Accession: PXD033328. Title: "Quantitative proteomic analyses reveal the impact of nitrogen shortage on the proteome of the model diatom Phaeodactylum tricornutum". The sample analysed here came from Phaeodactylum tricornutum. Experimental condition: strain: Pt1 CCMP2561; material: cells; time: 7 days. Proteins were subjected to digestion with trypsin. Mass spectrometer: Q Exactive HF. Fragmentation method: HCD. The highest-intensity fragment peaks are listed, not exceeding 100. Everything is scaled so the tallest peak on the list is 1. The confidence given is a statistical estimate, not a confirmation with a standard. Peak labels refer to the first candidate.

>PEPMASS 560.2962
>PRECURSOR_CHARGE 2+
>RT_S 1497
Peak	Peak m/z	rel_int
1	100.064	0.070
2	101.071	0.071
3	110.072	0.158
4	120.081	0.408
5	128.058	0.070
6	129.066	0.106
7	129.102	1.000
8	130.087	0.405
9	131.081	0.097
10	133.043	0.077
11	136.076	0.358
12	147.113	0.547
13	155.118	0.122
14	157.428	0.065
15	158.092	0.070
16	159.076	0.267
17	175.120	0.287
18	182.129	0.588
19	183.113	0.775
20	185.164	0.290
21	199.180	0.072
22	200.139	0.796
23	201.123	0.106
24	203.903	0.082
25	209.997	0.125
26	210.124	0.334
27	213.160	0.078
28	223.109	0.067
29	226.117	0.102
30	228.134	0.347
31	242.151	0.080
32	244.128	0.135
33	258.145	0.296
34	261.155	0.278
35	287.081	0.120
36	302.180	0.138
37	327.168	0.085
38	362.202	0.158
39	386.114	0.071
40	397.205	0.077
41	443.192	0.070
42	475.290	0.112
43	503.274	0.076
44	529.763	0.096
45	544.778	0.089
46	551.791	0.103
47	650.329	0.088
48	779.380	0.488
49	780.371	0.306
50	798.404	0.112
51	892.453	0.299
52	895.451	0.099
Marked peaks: 101.071 (a1); 129.102 (y1-H2O); 130.087 (y1-NH3); 133.043 (Imm-C(cam)); 147.113 (y1); 200.139 (a2); 210.124 (b2-H2O); 228.134 (b2); 244.128 (y2-NH3); 258.145 (int LGS); 261.155 (y2); 362.202 (y3); 475.290 (y4); 892.453 (y8)
Ranking:
1. QVLGSC[Carbamidomethyl]LTNK (0.99)
Modifications: carbamidomethylation on C6; Calculated mass: 1118.5754 Da; Error: +2.2 ppm; Explained intensity: 43%; Protein match: Serine hydroxymethyltransferase (PTTT1_LOCUS2029, A0A8J9X0T2); Location: 50-59; Protein's organism: Phaeodactylum tricornutum; Stretches of unproven order: Q1-V2, L3-C6